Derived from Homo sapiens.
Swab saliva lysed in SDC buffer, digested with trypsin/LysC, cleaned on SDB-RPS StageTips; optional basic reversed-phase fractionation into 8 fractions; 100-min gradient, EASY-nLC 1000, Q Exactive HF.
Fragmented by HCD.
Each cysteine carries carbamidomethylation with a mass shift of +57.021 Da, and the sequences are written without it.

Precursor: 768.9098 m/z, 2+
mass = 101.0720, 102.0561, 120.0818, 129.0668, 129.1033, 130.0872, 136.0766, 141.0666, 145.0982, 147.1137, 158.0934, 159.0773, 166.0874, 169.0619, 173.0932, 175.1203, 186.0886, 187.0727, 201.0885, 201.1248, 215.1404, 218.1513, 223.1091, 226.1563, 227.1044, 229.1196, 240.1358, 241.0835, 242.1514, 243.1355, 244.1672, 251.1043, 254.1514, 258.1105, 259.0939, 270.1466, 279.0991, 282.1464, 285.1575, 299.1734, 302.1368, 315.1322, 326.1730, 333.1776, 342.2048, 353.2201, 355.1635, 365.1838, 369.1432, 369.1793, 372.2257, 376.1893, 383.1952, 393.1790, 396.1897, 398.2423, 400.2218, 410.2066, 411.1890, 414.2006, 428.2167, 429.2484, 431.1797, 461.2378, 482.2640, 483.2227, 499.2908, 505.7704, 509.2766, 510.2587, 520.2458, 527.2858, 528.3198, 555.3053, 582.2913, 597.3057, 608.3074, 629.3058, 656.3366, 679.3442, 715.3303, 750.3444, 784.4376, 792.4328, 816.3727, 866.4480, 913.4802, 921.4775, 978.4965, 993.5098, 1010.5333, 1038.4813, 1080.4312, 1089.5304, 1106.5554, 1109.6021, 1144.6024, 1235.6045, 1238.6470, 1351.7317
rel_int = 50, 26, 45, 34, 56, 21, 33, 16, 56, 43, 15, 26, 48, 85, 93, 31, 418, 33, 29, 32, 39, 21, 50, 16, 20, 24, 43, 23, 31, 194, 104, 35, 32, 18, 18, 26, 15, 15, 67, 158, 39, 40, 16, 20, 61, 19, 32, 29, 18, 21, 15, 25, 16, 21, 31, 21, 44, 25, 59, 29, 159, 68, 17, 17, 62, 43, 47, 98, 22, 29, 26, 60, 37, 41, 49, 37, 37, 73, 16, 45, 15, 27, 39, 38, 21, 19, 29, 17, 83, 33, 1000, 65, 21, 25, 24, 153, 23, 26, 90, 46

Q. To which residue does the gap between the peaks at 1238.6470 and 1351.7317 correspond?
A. gap=113.0847; residue=leucine or isoleucine (L/I); residue mass=113.0841

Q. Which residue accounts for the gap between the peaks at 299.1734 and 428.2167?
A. The observed gap, 129.0433, agrees with the residue mass of glutamate (E), 129.0426.

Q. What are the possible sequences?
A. GQLEVPEQQVGQPK
ID confidence: very high, 99%

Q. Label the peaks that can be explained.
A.
  101.07 imm. Q
  102.06 imm. E
  129.10 y1-H2O
  130.09 y1-NH3
  147.11 y1
  158.09 a2
  169.06 b2-NH3
  186.09 b2
  201.12 EV-CO internal
  215.14 LE-CO internal
  226.16 y2-H2O
  227.10 PE internal
  229.12 EV internal
  242.15 QL internal
  243.14 LE internal
  244.17 y2
  258.11 EQ internal
  282.15 b3-NH3
  285.16 QVG internal
  299.17 b3
  326.17 EVP internal
  342.20 LEV internal
  355.16 PEQ internal
  372.23 y3
  400.22 a4
  410.21 b4-H2O
  411.19 b4-NH3
  428.22 b4
  429.25 y4
  483.22 PEQQ internal
  499.29 a5
  505.77 y9^2
  509.28 b5-H2O
  510.26 b5-NH3
  527.29 b5
  528.32 y5
  555.31 y10^2
  582.29 PEQQV internal
  784.44 y7
  913.48 y8
  993.51 y9-NH3
  1010.53 y9
  1109.60 y10
  1238.65 y11
  1351.73 y12

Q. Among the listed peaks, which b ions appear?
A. b2, b3, b4 and b5.

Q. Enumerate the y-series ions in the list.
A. y1, y2, y3, y4, y5, y7, y8, y9, y10, y11 and y12.

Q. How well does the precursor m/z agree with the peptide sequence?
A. A theoretical m/z of 768.9045 puts the error at +6.9 ppm.